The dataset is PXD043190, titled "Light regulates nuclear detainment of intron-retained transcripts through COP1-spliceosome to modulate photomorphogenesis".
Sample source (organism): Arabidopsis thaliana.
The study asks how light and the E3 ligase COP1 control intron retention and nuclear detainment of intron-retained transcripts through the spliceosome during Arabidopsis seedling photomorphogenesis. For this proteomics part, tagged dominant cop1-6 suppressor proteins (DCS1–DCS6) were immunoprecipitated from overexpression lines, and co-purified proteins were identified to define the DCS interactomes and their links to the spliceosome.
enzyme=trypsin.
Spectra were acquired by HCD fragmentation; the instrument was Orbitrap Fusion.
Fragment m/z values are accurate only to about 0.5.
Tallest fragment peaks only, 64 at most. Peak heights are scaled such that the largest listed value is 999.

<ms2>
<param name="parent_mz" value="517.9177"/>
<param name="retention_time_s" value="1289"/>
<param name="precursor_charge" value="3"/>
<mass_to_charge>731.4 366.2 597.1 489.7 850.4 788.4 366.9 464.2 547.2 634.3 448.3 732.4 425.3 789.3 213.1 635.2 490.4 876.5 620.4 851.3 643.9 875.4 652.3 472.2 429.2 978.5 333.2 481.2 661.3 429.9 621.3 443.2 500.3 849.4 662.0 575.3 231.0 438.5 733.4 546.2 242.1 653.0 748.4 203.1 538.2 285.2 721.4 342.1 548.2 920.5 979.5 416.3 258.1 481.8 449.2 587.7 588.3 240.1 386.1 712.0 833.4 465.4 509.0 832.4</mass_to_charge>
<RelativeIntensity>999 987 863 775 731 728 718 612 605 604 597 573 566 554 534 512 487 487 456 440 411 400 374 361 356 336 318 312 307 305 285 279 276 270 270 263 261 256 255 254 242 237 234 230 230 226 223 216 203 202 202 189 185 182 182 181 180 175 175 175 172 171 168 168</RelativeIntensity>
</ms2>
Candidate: ETETLKEEQSTEK (high, 99%)
Elemental formula: C63H106N16O29
Explained intensity: 28%
Bond coverage: 7 of 12
Organism: Arabidopsis thaliana
Specificity: one end was not made by the enzyme
Ions assigned:
a2+	203.1
b2+	231.0
y2-H2O+	258.1
b3-H2O+	342.1
b7++	416.3
b4-H2O+	443.2
y4+	464.2
y4+ isotope	465.4
y8++	489.7
y9++ or a5+	546.2
y5-NH3+	575.3
y10++	597.1
y11++	661.3
y12++	712.0
y6+	721.4
y7+	850.4
y7+ isotope	851.3
y8+	978.5
y8+ isotope	979.5